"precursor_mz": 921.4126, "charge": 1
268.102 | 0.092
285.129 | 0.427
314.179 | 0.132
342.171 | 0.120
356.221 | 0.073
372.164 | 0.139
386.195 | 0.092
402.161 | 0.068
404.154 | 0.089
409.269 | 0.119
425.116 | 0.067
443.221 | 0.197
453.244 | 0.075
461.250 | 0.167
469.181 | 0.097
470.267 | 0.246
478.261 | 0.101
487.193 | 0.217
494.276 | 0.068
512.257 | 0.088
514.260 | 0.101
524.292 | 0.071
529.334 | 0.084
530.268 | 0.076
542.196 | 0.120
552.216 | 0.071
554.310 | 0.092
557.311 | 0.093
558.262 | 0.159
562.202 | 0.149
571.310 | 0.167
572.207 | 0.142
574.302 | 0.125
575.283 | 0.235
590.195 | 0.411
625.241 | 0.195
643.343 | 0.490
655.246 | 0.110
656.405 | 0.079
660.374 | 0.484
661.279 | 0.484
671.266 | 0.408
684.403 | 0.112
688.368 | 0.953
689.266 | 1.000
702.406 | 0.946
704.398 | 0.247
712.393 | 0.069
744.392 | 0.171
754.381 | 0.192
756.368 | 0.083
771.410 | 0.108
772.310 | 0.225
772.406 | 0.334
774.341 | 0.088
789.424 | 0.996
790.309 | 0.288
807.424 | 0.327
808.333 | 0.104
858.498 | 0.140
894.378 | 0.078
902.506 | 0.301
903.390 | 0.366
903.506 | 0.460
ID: FHSDCVTL (prob. 0.99)
Calculated monoisotopic mass: 920.4062 Da
Mass error: -1.0 ppm
Cleavages seen: 7 of 7
From protein: C-terminal-binding protein 1 (CTBP1, Q13363)
Protein's organism: Homo sapiens
Order taken from the database: none
Ions assigned: 689.266 [b6+] | 661.279 [a6+] | 285.129 [b2+] | 590.195 [b5+] | 671.266 [b6-H2O+] | 903.390 [parent-H2O+] | 790.309 [b7+] | 772.310 [b7-H2O+] | 487.193 [b4+] | 562.202 [a5+] | 372.164 [b3+] | 469.181 [b4-H2O+] | 774.341 [y7+]

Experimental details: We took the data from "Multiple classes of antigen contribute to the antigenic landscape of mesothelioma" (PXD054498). Material from Homo sapiens was analysed. Recorded for this sample: material: pleural effusion cells; clinical group: epithelioid malignant pleural mesothelioma; extract: HLA class I peptides (W6/32 immunoprecipitation). The peptides were analyzed without enzymatic digestion. The data come from Bruker Daltonics timsTOF series.